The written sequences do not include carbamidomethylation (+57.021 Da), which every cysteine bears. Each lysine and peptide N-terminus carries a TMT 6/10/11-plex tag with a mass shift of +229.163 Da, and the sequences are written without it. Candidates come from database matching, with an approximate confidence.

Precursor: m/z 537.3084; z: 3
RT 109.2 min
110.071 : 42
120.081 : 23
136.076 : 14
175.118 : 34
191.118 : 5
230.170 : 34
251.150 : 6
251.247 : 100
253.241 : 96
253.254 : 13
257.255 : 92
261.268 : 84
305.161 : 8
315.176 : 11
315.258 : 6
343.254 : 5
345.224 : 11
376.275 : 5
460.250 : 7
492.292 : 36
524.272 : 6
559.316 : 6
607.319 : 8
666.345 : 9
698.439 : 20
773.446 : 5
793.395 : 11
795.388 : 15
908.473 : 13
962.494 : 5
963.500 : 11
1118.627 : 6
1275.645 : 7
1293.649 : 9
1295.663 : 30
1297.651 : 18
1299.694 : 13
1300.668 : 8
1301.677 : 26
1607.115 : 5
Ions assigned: 175.12 [y1 +R], 492.29 [y4 +VAF], 607.32 [y5 +D], 793.40 [y6 +W], 1118.63 [b5], 305.16 [y2-17], 120.08 [F immonium], 230.17 [tag ion]
Top candidate: TKEWDVAFR [very likely]
Mods: only the fixed ones
Mass error: +0.2 ppm
Explained intensity: 19%
Cleavages seen: 4 of 8
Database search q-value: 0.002
Precursor neutral mass: 1608.903 Da

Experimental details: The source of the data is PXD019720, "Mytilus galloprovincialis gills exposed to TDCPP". The biological source of the sample is Mytilus galloprovincialis. The proteins underwent trypsin digestion. Mass spectrometer used: LTQ Orbitrap Elite.